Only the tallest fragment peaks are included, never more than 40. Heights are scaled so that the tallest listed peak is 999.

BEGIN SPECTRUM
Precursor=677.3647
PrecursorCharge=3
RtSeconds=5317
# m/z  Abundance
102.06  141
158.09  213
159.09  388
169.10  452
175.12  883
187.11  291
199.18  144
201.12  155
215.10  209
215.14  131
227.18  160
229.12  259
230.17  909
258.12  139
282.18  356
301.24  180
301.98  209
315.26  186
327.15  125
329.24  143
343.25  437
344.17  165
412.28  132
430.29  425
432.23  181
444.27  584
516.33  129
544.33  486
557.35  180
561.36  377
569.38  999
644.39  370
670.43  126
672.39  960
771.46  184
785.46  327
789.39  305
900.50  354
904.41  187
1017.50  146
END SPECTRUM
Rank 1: (+229.16)-LSNQVELLDVEEAWR (prob. 0.99)
Mods: a TMT 6/10/11-plex tag on the N-terminus
Elemental formula: C87[13C]4H145N22[15N]O29
Theoretical neutral mass: 2029.0683 Da
Explained intensity: 67%
Bonds covered: 11 of 14
Protein: DNA replication licensing factor MCM4 (dpa, Q26454)
Neutral mass: 2029.072 Da
Order not shown by the fragments: V10-E12, A13-W14
What each peak is: 672.39 = b4, 230.17 = tag ion, 175.12 = y1, 544.33 = b3, 343.25 = b1, 430.29 = b2, 159.09 = immonium W, 644.39 = a4, 900.50 = b6, 789.39 = y6, 187.11 = int. DV-CO, 229.12 = int. VE, 158.09 = y1-NH3, 215.10 = int. DV, 904.41 = y7, 315.26 = a1, 771.46 = b5, 432.23 = y3, 344.17 = y2-NH3, 227.18 = int. LL, 201.12 = int. VE-CO, 1017.50 = y8, 199.18 = int. LL-CO, 102.06 = immonium E, 258.12 = int. AW, 412.28 = b2-H2O, 516.33 = a3

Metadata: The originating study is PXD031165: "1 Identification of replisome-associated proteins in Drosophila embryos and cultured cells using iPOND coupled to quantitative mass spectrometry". The sample analysed here came from Drosophila melanogaster. Recorded for this sample: material: whole embryos; time: 3-5 h after egg laying (post-MZT); extract: iPOND streptavidin pull-down of EdU-labelled nascent chromatin; multiplexed conditions: EdU pulse and thymidine chase replicates. Protein digestion was performed with trypsin. The fragmentation method was HCD.